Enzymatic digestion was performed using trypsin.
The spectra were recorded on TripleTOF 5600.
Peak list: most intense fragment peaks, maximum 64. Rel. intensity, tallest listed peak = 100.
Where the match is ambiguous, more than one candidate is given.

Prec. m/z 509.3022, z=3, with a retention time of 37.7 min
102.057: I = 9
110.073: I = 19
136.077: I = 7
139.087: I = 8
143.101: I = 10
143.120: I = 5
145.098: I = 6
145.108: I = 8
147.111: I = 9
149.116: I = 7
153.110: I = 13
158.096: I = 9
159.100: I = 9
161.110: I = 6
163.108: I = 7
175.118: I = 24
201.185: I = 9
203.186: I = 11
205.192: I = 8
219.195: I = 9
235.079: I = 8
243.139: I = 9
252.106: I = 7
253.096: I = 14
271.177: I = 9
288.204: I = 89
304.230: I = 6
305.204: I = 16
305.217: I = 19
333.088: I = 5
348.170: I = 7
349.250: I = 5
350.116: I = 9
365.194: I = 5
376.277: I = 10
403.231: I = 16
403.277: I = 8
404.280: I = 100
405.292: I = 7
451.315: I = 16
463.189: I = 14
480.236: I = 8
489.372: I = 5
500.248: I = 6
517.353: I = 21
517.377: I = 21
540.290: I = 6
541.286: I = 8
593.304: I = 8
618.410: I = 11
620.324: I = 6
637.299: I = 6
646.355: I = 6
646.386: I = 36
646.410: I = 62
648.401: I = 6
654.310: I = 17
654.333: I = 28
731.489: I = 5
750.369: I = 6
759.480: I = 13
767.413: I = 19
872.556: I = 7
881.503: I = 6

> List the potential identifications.
#1 (itraq8)-VLEILNHDLR (confidence 99%)

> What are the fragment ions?
y1 +R	175.118
y2 +L	288.204
y3 +D	403.231
y4 +H	540.290
y5 +N	654.333
y6 +L	767.413
b1 +(itraq8)-V	404.280
b3 +LE	646.410
y1-NH3	158.096
y2-NH3	271.177
y5-NH3	637.299
a2	489.372
a3	618.410
internal-HD	253.096
internal-LNH	365.194
imm. H	110.073

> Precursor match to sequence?
Since the calculated m/z is 509.3050, the error works out to -5.4 ppm.

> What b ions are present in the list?
b1 and b3.